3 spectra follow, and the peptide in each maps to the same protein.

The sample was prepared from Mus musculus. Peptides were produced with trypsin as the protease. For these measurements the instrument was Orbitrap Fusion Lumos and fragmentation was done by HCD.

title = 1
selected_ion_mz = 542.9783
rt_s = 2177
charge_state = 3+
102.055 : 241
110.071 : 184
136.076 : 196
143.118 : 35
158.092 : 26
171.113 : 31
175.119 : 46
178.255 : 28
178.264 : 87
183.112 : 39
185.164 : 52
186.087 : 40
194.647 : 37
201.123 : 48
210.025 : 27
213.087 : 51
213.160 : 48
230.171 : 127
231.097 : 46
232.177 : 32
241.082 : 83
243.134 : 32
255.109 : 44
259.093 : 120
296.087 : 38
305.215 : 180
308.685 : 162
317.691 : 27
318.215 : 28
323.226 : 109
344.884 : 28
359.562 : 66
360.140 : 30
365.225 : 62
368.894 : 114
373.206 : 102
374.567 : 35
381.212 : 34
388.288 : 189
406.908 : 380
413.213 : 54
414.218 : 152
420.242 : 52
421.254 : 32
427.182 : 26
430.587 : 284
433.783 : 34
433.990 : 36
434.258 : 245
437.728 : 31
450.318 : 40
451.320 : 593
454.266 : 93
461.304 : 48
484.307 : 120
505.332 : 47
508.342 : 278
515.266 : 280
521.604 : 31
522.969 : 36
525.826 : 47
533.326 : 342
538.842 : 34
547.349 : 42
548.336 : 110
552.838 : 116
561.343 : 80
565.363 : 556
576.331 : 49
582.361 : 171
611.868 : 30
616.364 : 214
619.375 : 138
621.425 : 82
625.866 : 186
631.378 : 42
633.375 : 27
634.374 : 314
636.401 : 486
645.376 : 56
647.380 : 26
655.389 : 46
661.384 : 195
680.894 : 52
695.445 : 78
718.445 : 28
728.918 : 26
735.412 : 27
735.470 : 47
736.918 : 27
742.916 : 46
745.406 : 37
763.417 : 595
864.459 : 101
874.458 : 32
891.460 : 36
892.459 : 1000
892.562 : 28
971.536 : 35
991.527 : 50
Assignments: 451.320 y1 +K[TMTpro], 565.363 y2 +N, 636.401 y3 +A, 735.470 y4 +V, 434.258 b1 +[TMTpro]-E, 533.326 b2 +V, 634.374 b3 +T, 763.417 b4 +E, 892.459 b5 +E, 991.527 b6 +V, 547.349 y2-H2O, 548.336 y2-NH3, 619.375 y3-NH3, 718.445 y4-NH3, 616.364 b3-H2O, 745.406 b4-H2O, 505.332 a2, 864.459 a5, 143.118 int VA-CO, 158.092 int AN-CO, 171.113 int VA, 183.112 int VT-H2O, 186.087 int AN, 201.123 int VT, 213.087 int TE-H2O, 231.097 int TE, 241.082 int EE-H2O, 259.093 int EE, 360.140 int TEE, 102.055 immonium E, 305.215 cleaved tag
Call: [TMTpro]-EVTEEVANK[TMTpro] 0.99

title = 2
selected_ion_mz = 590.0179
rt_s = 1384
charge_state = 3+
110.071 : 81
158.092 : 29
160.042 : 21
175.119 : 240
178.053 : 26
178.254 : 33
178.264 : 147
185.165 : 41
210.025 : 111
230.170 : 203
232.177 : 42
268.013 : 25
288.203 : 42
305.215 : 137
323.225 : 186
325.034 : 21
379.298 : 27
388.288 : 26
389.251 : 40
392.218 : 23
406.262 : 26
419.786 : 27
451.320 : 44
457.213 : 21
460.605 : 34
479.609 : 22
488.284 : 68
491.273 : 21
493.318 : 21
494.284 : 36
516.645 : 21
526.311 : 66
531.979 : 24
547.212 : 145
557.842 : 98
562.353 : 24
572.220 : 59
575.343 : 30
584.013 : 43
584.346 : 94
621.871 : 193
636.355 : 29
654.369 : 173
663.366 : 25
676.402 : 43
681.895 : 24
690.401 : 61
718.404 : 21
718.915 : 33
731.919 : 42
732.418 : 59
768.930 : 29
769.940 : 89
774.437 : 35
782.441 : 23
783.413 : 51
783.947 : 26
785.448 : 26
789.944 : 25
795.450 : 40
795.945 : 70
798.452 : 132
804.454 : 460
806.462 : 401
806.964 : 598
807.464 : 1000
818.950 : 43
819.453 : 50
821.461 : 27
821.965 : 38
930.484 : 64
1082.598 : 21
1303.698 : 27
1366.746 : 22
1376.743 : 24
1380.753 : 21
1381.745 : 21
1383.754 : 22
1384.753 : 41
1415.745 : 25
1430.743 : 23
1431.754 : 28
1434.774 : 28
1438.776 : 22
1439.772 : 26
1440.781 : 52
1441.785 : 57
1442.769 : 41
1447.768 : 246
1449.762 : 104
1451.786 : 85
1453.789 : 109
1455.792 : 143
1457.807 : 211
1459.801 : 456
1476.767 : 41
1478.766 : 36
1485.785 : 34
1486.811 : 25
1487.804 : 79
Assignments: 175.119 y1 +R, 288.203 y2 +I, 389.251 y3 +T, 526.311 y4 +H, 654.369 y5 +Q, 783.413 y6 +E, 930.484 y7 +F, 681.895 y8^2 +K[TMTpro], 406.262 b1 +[TMTpro]-T, 419.786 b2^2 +K[TMTpro], 493.318 b3^2 +F, 557.842 b4^2 +E, 621.871 b5^2 +Q, 690.401 b6^2 +H, 158.092 y1-NH3, 636.355 y5-H2O, 731.919 b7-H2O^2, 732.418 b7-NH3^2, 584.013 precursor-H2O^3, 584.346 precursor-NH3^3, 110.071 immonium H, 305.215 cleaved tag
Call: [TMTpro]-TK[TMTpro]FEQHTIR 0.99

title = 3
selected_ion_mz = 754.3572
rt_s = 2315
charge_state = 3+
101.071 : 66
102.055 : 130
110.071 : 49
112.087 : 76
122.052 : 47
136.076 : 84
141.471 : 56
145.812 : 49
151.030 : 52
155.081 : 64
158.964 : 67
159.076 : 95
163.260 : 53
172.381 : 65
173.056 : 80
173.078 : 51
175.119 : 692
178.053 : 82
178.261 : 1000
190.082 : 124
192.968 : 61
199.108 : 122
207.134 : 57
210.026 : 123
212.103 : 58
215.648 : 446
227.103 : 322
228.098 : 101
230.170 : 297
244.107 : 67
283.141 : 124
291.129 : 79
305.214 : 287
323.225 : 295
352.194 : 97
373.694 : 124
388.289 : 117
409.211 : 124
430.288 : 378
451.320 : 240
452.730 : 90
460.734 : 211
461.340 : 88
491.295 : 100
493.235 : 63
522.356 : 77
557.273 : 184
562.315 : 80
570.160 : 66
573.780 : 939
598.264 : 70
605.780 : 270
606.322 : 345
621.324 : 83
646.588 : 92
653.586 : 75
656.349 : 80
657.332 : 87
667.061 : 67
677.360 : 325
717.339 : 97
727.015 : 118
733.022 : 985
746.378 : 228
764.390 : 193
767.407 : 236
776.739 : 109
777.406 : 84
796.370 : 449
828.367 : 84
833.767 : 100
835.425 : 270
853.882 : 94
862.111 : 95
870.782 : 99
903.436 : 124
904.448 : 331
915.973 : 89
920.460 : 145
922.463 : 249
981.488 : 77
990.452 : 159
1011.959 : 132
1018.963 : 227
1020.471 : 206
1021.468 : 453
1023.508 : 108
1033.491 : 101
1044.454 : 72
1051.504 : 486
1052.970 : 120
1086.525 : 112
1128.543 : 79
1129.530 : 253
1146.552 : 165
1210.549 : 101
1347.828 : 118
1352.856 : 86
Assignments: 175.119 y1 +R, 430.288 y3 +VR, 215.648 y3^2, 1210.549 y9, 605.780 y9^2, 828.367 y14^2, 491.295 b1 +[TMTpro]-W, 606.322 b2 +D, 677.360 b3 +A, 764.390 b4 +S, 835.425 b5 +A, 922.463 b6 +S, 1051.504 b7 +E, 207.134 y3-NH3^2, 656.349 y5-H2O, 657.332 y5-NH3, 920.460 y7-CH4SO, 1146.552 y9-CH4SO, 573.780 y9-CH4SO^2, 796.370 y14-CH4SO^2, 746.378 b4-H2O, 904.448 b6-H2O, 1033.491 b7-H2O, 1023.508 a7, 733.022 precursor-CH4SO^3, 102.055 immonium E, 112.087 immonium R-NH3, 136.076 immonium Y, 305.214 cleaved tag
Call: [TMTpro]-WDASASEPEYM[Oxidation]EDVRR 0.99

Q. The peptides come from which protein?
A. Mitofusin-1 (Mfn1, Q811U4).

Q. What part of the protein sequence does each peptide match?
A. WDASASEPEYMEDVRR (239-254), TKFEQHTIR (335-343), EVTEEVANK (400-408).

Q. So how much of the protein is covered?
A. Out of 741 residues, 34; that is 5%.